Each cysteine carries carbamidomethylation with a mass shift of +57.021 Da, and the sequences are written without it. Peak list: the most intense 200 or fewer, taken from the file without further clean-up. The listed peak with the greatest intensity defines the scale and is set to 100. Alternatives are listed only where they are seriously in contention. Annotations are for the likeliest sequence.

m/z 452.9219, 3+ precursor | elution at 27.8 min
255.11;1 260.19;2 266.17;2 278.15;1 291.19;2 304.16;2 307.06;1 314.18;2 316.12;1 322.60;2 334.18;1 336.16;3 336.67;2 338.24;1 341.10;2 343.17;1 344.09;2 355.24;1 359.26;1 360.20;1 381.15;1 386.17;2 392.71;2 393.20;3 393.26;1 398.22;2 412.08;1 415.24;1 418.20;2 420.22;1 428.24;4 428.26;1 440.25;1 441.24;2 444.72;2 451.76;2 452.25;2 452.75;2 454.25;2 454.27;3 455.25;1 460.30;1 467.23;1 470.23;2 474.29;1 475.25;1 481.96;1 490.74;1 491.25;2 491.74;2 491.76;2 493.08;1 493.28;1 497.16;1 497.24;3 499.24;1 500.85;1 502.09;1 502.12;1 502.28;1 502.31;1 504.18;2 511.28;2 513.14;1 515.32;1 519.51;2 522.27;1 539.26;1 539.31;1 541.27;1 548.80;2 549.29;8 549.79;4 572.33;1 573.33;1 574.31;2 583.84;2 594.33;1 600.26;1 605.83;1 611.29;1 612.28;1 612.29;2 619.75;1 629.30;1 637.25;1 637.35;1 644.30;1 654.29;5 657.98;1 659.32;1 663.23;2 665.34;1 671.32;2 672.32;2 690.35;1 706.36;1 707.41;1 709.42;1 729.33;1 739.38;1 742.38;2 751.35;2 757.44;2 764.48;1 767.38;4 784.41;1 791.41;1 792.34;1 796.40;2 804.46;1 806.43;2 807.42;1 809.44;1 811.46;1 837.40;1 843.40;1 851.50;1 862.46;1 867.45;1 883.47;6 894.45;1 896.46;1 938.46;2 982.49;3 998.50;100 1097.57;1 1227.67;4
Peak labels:
y2 260.19
b5++ 336.16
b5++ iso1 336.67
y3 359.26
b6++ 392.71
y4 474.29
b8-H2O++ 490.74
b8-NH3++ 491.25
b4-NH3 539.26
b9++ 549.29
b9++ iso1 549.79
b10++ 605.83
b5-NH3 654.29
b5 671.32
b6-NH3 767.38
b6 784.41
b7 883.47
b8 998.50
b9 1097.57
Leading candidate: RRENDLVDVIK - very strong, 99%
PTMs: none
Molecular formula: C57H101N19O19
Calculated monoisotopic mass: 1355.7521 Da
Matched intensity: 48%
Bonds covered: 6 of 10
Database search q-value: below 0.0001
Organism: Caulobacter vibrioides
Order not fixed by the main ion series: R1-D5

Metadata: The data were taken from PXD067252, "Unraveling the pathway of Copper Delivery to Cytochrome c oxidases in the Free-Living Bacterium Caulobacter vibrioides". The sample analysed here came from Caulobacter vibrioides NA1000. The digestion used trypsin. Recorded on timsTOF Pro.